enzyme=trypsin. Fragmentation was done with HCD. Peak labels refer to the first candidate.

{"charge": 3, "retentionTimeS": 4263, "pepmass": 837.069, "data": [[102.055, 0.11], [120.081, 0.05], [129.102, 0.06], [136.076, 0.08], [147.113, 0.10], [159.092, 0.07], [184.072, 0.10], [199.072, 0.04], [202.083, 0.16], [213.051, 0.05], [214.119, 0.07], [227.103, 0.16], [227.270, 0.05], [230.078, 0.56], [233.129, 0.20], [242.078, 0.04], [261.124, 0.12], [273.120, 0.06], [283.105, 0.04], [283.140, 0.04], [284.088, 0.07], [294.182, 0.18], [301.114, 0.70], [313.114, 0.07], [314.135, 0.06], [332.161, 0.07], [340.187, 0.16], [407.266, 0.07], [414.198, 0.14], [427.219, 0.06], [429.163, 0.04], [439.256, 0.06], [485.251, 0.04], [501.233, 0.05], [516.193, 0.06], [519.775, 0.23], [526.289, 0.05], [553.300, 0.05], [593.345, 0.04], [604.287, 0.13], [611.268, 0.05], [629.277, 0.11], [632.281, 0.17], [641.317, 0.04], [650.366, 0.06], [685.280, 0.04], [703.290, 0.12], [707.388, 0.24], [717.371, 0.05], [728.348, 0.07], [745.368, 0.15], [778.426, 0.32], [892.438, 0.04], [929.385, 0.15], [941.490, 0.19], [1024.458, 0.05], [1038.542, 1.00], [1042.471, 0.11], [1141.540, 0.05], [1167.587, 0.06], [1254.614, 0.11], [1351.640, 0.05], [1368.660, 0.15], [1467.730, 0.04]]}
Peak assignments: y1 +K = 147.113, y2 +F = 294.182, y3 +I = 407.266, y4 +W = 593.345, y5 +G = 650.366, y6 +G = 707.388, y7 +A = 778.426, y8 +Y = 941.490, y9 +P = 1038.542, y9^2 = 519.775, y10 +E = 1167.587, y11 +S = 1254.614, y12 +N = 1368.660, y13 +V = 1467.730, b2 +ND = 230.078, b3 +A = 301.114, b4 +L = 414.198, b5 +S = 501.233, b7 +DS = 703.290, b9 +PE = 929.385, b10 +L = 1042.471, b11 +V = 1141.540, y1-H2O = 129.102, y12-NH3 = 1351.640, b2-NH3 = 213.051, b3-H2O = 283.105, b3-NH3 = 284.088, b7-H2O = 685.280, b10-H2O = 1024.458, a2 = 202.083, a3 = 273.120, internal VN = 214.119, internal PE = 227.103, internal PY-CO = 233.129, internal PY = 261.124, internal SPE = 314.135, internal PYA = 332.161, internal PEL = 340.187, internal SPEL = 427.219, internal DSPE = 429.163, internal PELV = 439.256, internal PELVN = 553.300, internal PYAGGW = 632.281, immonium E = 102.055, immonium F = 120.081, immonium Y = 136.076, immonium W = 159.092
Proposed peptide: NDALSDSPELVNSEPYAGGWIFK
Posterior probability: 99%
Not ruled out: none in contention
Modified residues: none; Bond coverage: 19 of 22; Peptide ends: one end was not made by the enzyme; Residues the ladder does not order: N1-D2, D6-S7, P8-E9